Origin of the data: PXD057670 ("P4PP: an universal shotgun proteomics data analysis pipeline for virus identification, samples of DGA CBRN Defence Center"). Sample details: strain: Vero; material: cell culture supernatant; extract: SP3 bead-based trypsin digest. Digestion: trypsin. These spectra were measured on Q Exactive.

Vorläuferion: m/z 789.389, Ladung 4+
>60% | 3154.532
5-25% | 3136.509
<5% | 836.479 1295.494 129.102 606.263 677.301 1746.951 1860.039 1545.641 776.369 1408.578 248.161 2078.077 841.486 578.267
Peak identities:
248.161 y2 +TK
841.486 y7
1746.951 y15
1860.039 y16 +I
2078.077 y18 +CD
606.263 b5
677.301 b6 +A
776.369 b7 +V
1295.494 b12
1408.578 b13 +I
1545.641 b14 +H
129.102 y1-H2O
578.267 a5
3154.532 precursor
Putative peptide: (pyro)-QQTQHAVEGDCDIHVLKQDGQFSVLFTK
Assignment confidence: 0.90
Modifications: cyclisation to pyroglutamate on the N-terminus
Chemical formula: C138H212N38O45S
Theoretical neutral mass: 3153.5189 Da
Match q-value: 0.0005
Source protein: Alpha-2-HS-glycoprotein (AHSG, P12763)
Measured neutral mass: 3153.527 Da
Order taken from the database: Q1-H5, E8-D10, C11-D12, V15-Q21, F22-F26, T27-K28